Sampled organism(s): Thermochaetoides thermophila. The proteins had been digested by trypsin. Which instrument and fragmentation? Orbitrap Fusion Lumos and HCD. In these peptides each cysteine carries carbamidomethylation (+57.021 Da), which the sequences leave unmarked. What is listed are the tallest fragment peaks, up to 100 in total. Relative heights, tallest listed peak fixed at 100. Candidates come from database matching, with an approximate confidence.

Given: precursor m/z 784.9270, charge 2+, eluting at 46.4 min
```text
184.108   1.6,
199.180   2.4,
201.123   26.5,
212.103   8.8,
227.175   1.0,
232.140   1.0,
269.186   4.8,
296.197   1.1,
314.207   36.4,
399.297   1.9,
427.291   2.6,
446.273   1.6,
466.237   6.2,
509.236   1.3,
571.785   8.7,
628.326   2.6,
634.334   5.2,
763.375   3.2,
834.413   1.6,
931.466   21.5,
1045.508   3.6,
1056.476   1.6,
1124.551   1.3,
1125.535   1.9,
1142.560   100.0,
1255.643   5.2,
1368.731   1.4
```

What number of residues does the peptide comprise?
15 residues long.

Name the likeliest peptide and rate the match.
SLLIPNPAEGMTLGR
Confidence in the match: 99%

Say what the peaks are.
y2 232.140, y4 446.273, y6 634.334, y7 763.375, y8 834.413, y9 931.466, y9++ 466.237, y10 1045.508, y11 1142.560, y11++ 571.785, y12 1255.643, y12++ 628.326, y13 1368.731, b2 201.123, b3 314.207, b4 427.291, y11-H2O 1124.551, y11-NH3 1125.535, b3-H2O 296.197, a4 399.297, internal PN-CO 184.108, internal LL-CO 199.180, internal PN 212.103, internal LL 227.175, internal PNPAE 509.236

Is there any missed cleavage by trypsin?
Missed sites: 0.

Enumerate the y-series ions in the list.
y2, y4, y6, y7, y8, y9, y10, y11, y12 and y13.